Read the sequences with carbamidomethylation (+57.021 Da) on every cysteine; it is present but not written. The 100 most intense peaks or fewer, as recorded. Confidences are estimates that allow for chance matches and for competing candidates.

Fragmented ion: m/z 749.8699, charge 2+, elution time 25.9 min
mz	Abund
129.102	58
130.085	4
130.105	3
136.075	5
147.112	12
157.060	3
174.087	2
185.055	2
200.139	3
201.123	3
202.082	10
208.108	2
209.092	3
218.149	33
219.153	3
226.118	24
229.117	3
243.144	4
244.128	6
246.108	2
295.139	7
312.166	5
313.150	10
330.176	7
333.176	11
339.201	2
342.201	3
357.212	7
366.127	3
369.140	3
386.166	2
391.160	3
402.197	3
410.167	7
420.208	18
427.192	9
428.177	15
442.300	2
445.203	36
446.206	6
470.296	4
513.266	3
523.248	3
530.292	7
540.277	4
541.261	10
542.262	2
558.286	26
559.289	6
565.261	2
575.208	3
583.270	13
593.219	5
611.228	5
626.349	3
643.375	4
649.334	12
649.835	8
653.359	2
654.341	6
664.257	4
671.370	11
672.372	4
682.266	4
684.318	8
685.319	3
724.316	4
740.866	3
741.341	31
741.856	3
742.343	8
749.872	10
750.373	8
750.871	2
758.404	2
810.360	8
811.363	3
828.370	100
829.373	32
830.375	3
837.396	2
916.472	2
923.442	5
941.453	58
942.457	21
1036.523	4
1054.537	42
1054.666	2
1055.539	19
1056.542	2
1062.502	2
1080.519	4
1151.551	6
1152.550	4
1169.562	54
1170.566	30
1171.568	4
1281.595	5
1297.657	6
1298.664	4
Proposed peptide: SNKDLISGTYSDAK (confidence 0.99)
PTMs: none
Chemical formula: C63H103N17O25
Mass error: -3.9 ppm
Observed mass: 1497.725 Da
Stretches of unproven order: S1-N2
Fragment annotation:
m/z 828.370: y8
m/z 129.102: y1-H2O
m/z 941.453: y9
m/z 1169.562: y11
m/z 1054.537: y10
m/z 445.203: b4
m/z 218.149: y2
m/z 829.373: y8 isotope
m/z 741.341: y7
m/z 1170.566: y11 isotope
m/z 558.286: b5
m/z 942.457: y9 isotope
m/z 1055.539: y10 isotope
m/z 420.208: y4
m/z 428.177: b4-NH3
m/z 583.270: y5
m/z 649.334: y12++
m/z 147.112: y1
m/z 671.370: b6
m/z 333.176: y3
m/z 541.261: b5-NH3
m/z 749.872: parent++
m/z 313.150: b3-NH3
m/z 202.082: b2
m/z 427.192: b4-H2O
m/z 684.318: y6
m/z 810.360: y8-H2O
m/z 742.343: y7 isotope
m/z 649.835: y12++ isotope
m/z 750.373: parent++ isotope
m/z 330.176: b3
m/z 357.212: internal KDL
m/z 530.292: a5
m/z 244.128: internal KD
m/z 1297.657: y12
m/z 446.206: b4 isotope
m/z 654.341: b6-NH3
m/z 559.289: b5 isotope
m/z 1151.551: y11-H2O
m/z 312.166: b3-H2O
m/z 136.075: Imm-Y
m/z 923.442: y9-H2O
m/z 1281.595: b12
m/z 1152.550: y11-H2O isotope
m/z 1171.568: y11 2nd isotope
m/z 672.372: b6 isotope
m/z 243.144: internal NK
m/z 643.375: a6
m/z 130.085: y1-NH3
m/z 470.296: internal KDLI
m/z 1298.664: y12 isotope
m/z 1036.523: y10-H2O
m/z 724.316: y7-NH3
m/z 200.139: y2-H2O
m/z 366.127: internal YSD
m/z 342.201: internal DLI
m/z 811.363: y8-H2O isotope
m/z 130.105: y1-H2O isotope
m/z 740.866: parent-H2O++
m/z 201.123: y2-NH3
m/z 229.117: internal DL
m/z 402.197: y4-H2O
m/z 830.375: y8 2nd isotope
m/z 219.153: y2 isotope
m/z 685.319: y6 isotope
m/z 916.472: b9
m/z 185.055: b2-NH3
m/z 1056.542: y10 2nd isotope
m/z 758.404: b7
m/z 653.359: b6-H2O
m/z 565.261: y5-H2O
m/z 1062.502: b10-NH3
m/z 174.087: a2
m/z 246.108: internal SGT
m/z 542.262: b5-NH3 isotope
m/z 750.871: parent++ 2nd isotope

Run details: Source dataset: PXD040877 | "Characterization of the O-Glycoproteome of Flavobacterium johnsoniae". The sample was prepared from Flavobacterium johnsoniae UW101. Conditions of this sample: strain: UW101; extract: SDS-PAGE gel bands, trypsin digest. The protein sample was treated with trypsin for digestion. The spectra were recorded on Orbitrap Fusion Lumos.